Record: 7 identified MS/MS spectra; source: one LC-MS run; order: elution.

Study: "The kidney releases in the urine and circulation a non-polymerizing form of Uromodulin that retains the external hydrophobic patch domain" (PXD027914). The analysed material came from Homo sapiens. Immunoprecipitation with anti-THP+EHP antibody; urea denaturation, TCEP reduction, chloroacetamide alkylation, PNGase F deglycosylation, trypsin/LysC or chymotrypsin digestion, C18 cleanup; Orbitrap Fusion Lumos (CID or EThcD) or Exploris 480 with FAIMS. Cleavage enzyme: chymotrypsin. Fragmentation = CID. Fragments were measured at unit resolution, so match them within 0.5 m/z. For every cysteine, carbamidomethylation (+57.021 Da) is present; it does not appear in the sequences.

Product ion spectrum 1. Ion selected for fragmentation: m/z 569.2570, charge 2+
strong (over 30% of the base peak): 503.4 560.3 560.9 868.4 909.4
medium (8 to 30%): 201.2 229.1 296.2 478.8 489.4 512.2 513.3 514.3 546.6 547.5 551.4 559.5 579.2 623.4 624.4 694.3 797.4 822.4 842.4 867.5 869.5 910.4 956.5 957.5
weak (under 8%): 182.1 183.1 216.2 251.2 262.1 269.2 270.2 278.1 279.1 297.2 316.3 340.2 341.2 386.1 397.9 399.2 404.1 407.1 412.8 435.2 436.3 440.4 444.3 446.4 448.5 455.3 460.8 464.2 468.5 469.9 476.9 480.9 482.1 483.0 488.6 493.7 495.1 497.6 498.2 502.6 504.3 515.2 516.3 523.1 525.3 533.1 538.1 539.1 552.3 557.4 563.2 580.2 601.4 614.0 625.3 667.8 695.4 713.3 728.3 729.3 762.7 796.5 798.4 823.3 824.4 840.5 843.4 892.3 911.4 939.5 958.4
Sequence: DLSKDPGENY [0.99]
Mods: none
Backbone bonds with an ion: 8 of 9
Assigned peaks:
y1 182.1
a2 201.2
b2 229.1
y2-NH3 279.1
y2 296.2
b3 316.3
b4 444.3
y4-H2O 464.2
b9^2 478.8
y9^2 512.2
prec-H2O^2 560.3
y5 579.2
y5 iso1 580.2
y6 694.3
b7 713.3
y7 822.4
y7 iso1 823.3
b8 842.4
b8 iso1 843.4
y8 909.4
y8 iso1 910.4
b9-NH3 939.5
b9 956.5

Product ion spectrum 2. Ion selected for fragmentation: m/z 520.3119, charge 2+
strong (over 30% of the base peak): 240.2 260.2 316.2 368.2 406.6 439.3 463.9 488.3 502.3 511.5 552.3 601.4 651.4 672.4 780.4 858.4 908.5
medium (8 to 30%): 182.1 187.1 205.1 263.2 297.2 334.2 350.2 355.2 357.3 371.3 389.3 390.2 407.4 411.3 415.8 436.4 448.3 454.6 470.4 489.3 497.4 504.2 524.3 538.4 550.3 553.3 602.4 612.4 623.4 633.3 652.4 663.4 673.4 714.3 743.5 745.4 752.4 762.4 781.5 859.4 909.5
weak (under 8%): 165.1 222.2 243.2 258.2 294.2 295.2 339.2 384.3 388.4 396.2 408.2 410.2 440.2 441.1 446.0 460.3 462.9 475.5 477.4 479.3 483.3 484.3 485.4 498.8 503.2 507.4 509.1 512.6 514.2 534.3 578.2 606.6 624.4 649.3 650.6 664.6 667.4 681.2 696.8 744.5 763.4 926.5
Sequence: [Gln->pyro-Glu]-QGKAAIVEKL [0.99]
Mods: cyclisation to pyroglutamate on the N-terminus
Backbone bonds with an ion: 8 of 9
Assigned peaks:
y2-NH3 243.2
y2 260.2
b3 297.2
b4-H2O 350.2
b4 368.2
y3-H2O 371.3
y3 389.3
y3 iso1 390.2
a5 411.3
y8^2 436.4
b5 439.3
b5 iso1 440.2
y4 488.3
y4 iso1 489.3
prec-H2O^2 511.5
b6-H2O 534.3
b6 552.3
b6 iso1 553.3
y5 601.4
y5 iso1 602.4
a7 623.4
b7 651.4
b7 iso1 652.4
y6 672.4
y6 iso1 673.4
y7 743.5
y7 iso1 744.5
a8 752.4
b8-H2O 762.4
b8 780.4
b8 iso1 781.5
b9 908.5
b9 iso1 909.5

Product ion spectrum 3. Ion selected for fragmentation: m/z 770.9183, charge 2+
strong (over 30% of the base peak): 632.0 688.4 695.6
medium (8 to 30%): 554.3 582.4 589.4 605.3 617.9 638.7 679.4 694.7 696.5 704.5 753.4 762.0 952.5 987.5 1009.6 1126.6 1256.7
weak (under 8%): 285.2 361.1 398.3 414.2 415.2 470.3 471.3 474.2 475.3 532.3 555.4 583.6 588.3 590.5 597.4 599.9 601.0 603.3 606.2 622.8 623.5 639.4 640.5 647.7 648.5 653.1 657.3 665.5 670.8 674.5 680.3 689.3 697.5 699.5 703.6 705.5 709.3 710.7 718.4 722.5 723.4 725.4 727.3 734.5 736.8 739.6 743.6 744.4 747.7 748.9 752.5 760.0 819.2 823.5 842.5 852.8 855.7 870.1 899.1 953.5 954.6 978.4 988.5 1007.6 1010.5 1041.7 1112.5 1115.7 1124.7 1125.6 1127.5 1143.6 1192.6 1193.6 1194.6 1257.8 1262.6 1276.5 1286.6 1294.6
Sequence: FHIRPATEGPGVLF [0.99]
Mods: none
Backbone bonds with an ion: 9 of 13
Assigned peaks:
b2 285.2
b3 398.3
y5 532.3
b4 554.3
b4 iso1 555.4
b11^2 582.4
y6 589.4
y6 iso1 590.5
b12^2 632.0
b13-H2O^2 679.4
b13^2 or y13-H2O^2 688.4
b6-H2O 704.5
y7 718.4
b6 722.5
prec-H2O^2 762.0
b7 823.5
b8 952.5
b8 iso1 953.5
y10 987.5
y10 iso1 988.5
b9 1009.6
b9 iso1 1010.5
y11-H2O 1125.6
y11-NH3 1126.6
y11-NH3 iso1 1127.5
y11 1143.6
y12 1256.7
y12 iso1 1257.8
b12 1262.6

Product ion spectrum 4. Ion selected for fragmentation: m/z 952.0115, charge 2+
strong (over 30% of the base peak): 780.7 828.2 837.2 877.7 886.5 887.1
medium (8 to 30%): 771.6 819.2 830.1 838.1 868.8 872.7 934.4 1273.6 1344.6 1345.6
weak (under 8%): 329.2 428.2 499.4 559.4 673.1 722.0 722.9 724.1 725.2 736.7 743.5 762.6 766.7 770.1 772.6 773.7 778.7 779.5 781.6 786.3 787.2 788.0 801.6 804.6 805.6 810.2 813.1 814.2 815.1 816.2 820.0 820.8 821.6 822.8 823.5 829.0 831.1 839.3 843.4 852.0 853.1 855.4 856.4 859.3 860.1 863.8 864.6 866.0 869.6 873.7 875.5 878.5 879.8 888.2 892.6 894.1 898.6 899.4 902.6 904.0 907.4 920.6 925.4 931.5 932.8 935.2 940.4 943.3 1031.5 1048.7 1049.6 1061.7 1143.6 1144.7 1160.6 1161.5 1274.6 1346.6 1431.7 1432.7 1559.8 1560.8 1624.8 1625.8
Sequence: VTTGSSGGLDRELASQIVL [0.99]
Mods: none
Backbone bonds with an ion: 9 of 18
Assigned peaks:
b5-H2O 428.2
y5 559.4
y7 743.5
b16-H2O^2 771.6
b16^2 780.7
b17-H2O^2 828.2
b17^2 837.2
y8 872.7
y8 iso1 873.7
b10 875.5
b18-H2O^2 877.7
b18^2 886.5
b11 1031.5
b12 1160.6
b13 1273.6
b13 iso1 1274.6
b14 1344.6
b14 iso1 1345.6
b15 1431.7
b15 iso1 1432.7
b16 1559.8
b16 iso1 1560.8

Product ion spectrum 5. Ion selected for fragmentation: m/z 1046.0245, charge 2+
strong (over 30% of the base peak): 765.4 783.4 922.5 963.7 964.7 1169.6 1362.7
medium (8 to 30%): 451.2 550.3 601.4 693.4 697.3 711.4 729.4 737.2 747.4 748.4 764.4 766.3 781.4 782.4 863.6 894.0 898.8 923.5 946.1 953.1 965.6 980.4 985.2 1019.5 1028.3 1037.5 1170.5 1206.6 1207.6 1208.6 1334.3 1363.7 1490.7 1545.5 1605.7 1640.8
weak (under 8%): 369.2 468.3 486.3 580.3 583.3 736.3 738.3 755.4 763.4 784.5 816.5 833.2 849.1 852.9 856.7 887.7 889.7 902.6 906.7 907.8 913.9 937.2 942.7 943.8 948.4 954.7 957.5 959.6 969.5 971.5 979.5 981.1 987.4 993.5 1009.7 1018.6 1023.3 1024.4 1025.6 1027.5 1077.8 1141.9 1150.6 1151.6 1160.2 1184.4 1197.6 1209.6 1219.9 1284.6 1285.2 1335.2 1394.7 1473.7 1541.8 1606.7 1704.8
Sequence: SISVVDQPDLDPQFVREF [0.99]
Mods: none
Backbone bonds with an ion: 12 of 17
Assigned peaks:
b4-H2O 369.2
y3 451.2
b5-H2O 468.3
b5 486.3
y4 550.3
b6-H2O 583.3
b6 601.4
y5 697.3
b7-H2O 711.4
b7 729.4
y14^2 852.9
y15^2 902.6
y7 922.5
y7 iso1 923.5
y16^2 946.1
b17^2 963.7
y8-H2O 1019.5
y9 1150.6
b11-H2O 1151.6
b11 1169.6
b11 iso1 1170.5
y11 1362.7
y11 iso1 1363.7
b13 1394.7
y12-NH3 1473.7
y12 1490.7
b14 1541.8
y13 1605.7
y13 iso1 1606.7
b15 1640.8
y14 1704.8

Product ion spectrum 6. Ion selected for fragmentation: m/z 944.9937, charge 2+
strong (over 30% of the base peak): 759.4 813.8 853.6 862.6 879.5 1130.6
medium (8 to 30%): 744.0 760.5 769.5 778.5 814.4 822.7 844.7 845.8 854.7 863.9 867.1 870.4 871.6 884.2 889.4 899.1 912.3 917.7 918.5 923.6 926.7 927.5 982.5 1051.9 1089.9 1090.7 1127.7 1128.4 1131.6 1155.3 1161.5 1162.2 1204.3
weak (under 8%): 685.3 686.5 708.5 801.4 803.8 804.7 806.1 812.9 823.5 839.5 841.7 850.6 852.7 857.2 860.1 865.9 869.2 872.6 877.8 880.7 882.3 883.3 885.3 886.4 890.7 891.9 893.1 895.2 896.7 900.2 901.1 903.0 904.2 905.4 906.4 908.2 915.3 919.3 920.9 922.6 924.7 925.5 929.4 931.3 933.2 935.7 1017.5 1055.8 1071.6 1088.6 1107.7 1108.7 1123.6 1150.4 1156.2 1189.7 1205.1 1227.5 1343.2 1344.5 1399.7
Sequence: RVSFPVDSELPPNVSVF [0.99]
Mods: none
Backbone bonds with an ion: 7 of 16
Assigned peaks:
b6 686.5
y7 759.4
y7 iso1 760.5
b7 801.4
b16^2 862.6
b8-H2O 870.4
b9 1017.5
y10 1088.6
b10 1130.6
b10 iso1 1131.6
b11 1227.5
y13 1399.7

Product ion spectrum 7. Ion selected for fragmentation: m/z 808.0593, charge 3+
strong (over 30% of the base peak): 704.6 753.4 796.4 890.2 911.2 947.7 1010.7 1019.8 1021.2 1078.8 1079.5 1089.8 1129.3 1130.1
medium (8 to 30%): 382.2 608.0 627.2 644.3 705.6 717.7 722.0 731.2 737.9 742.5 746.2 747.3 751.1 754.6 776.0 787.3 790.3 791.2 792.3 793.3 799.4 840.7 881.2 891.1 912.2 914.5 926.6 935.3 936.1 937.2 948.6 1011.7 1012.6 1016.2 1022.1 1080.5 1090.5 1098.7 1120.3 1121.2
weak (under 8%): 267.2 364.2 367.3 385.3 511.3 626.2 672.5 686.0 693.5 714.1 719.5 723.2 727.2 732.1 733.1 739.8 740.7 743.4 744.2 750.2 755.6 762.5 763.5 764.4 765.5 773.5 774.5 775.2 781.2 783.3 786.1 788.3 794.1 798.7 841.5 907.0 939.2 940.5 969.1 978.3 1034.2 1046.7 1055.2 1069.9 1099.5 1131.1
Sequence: LISAPAGPDGVTSPMREVDFDTF [0.99]
Mods: none
Backbone bonds with an ion: 13 of 22
Assigned peaks:
y2 267.2
y3-H2O 364.2
b4-H2O 367.3
y3 382.2
b4 385.3
y4-H2O 511.3
y5 644.3
y11^2 672.5
b16^2 776.0
b17^2 840.7
b18-H2O^2 881.2
b18^2 890.2
y16^2 907.0
y17-H2O^2 926.6
y17^2 935.3
b19^2 947.7
y19^2 1019.8
b20^2 1021.2
y20^2 1055.2
b21^2 1078.8
b12 1079.5
b12 iso1 1080.5
y21^2 1098.7
b22^2 1129.3